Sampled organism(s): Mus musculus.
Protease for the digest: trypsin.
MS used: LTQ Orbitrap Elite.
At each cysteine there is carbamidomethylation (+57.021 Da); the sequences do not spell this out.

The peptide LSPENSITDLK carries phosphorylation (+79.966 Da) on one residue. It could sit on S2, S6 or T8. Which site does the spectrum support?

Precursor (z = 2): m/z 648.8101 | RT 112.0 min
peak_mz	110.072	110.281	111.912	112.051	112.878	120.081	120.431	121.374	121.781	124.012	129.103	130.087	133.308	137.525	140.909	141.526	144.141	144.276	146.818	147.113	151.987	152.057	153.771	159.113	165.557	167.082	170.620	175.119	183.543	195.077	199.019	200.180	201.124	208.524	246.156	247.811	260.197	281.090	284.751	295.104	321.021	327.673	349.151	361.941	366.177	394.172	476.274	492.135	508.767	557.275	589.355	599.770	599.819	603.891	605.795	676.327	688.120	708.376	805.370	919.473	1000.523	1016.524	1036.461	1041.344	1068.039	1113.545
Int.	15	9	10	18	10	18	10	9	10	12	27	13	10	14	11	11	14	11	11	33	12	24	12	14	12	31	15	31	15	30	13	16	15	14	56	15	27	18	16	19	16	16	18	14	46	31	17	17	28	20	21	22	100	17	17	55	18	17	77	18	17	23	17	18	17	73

S2 is the modified position, so the peptide reads LS(+79.97)PENSITDLK. Localization to S2 is in line with b2 at 281.090, y9++ at 508.767 and y9 at 1016.524; localization to S6 is not. Compatible with y9++ at 508.767, y5 at 589.355 and y9 at 1016.524: S2. Not compatible: T8.

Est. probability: 0.99
Labelled peaks:
* 147.113 = y1
* 260.197 = y2
* 476.274 = y4
* 589.355 = y5
* 919.473 = y8
* 1016.524 = y9
* 508.767 = y9++
* 281.090 = b2
* 129.103 = y1-H2O
* 130.087 = y1-NH3
* 599.819 = precursor-H3PO4++